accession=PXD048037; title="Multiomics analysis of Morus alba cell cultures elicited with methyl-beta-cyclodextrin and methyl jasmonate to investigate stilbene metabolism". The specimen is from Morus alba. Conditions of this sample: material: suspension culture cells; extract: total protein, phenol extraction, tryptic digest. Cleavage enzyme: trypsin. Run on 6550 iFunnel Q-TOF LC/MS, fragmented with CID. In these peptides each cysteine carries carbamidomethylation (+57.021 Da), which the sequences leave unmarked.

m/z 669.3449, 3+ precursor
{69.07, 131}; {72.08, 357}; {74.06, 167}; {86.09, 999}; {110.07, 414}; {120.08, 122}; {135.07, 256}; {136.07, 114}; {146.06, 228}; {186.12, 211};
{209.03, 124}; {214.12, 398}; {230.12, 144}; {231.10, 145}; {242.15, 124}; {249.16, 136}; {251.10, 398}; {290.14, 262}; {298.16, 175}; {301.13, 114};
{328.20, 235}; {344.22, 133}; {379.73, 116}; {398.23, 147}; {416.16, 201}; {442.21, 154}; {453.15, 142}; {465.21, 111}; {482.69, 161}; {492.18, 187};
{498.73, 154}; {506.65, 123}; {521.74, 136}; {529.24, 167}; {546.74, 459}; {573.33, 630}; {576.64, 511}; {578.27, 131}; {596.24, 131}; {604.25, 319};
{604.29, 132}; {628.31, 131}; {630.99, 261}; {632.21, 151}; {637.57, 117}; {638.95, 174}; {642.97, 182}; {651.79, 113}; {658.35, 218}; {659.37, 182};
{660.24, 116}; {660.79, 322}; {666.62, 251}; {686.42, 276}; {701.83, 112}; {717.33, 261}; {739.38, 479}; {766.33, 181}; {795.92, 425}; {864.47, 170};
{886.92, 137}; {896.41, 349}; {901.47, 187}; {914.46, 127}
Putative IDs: {"DYHLYREDDILGILRD": "90%"}
Molecular formula: C89H136N24O29; Precursor mass error: +11.1 ppm; Share of listed intensity explained: 40%; Cleavages seen: 7 of 15; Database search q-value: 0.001; From protein: Protein groES (L484_013551, W9R2W1); Position in protein: 82-97; Residues the ladder does not order: Y2-H3, Y5-D8, G12-D16
Interpreted peaks:
{69.07, 131} "?"; {72.08, 357} "?"; {74.06, 167} "?"; {86.09, 999} "imm(L/I)"; {110.07, 414} "imm(H)"; {120.08, 122} "?"; {135.07, 256} "?"; {136.07, 114} "imm(Y)"; {146.06, 228} "?"; {186.12, 211} "?";
{209.03, 124} "?"; {214.12, 398} "?"; {230.12, 144} "?"; {231.10, 145} "?"; {242.15, 124} "?"; {249.16, 136} "?"; {251.10, 398} "a2"; {290.14, 262} "?"; {298.16, 175} "?"; {301.13, 114} "?";
{328.20, 235} "?"; {344.22, 133} "?"; {379.73, 116} "?"; {398.23, 147} "?"; {416.16, 201} "b3"; {442.21, 154} "?"; {453.15, 142} "?"; {465.21, 111} "?"; {482.69, 161} "?"; {492.18, 187} "?";
{498.73, 154} "?"; {506.65, 123} "?"; {521.74, 136} "?"; {529.24, 167} "b4"; {546.74, 459} "b8^2"; {573.33, 630} "y5"; {576.64, 511} "?"; {578.27, 131} "?"; {596.24, 131} "?"; {604.25, 319} "b9^2";
{604.29, 132} "?"; {628.31, 131} "?"; {630.99, 261} "y15^3"; {632.21, 151} "?"; {637.57, 117} "?"; {638.95, 174} "?"; {642.97, 182} "?"; {651.79, 113} "b10-18^2"; {658.35, 218} "?"; {659.37, 182} "?";
{660.24, 116} "?"; {660.79, 322} "b10^2"; {666.62, 251} "?"; {686.42, 276} "y6"; {701.83, 112} "?"; {717.33, 261} "b11^2"; {739.38, 479} "y12^2"; {766.33, 181} "?"; {795.92, 425} "y13^2"; {864.47, 170} "?";
{886.92, 137} "?"; {896.41, 349} "?"; {901.47, 187} "?"; {914.46, 127} "?"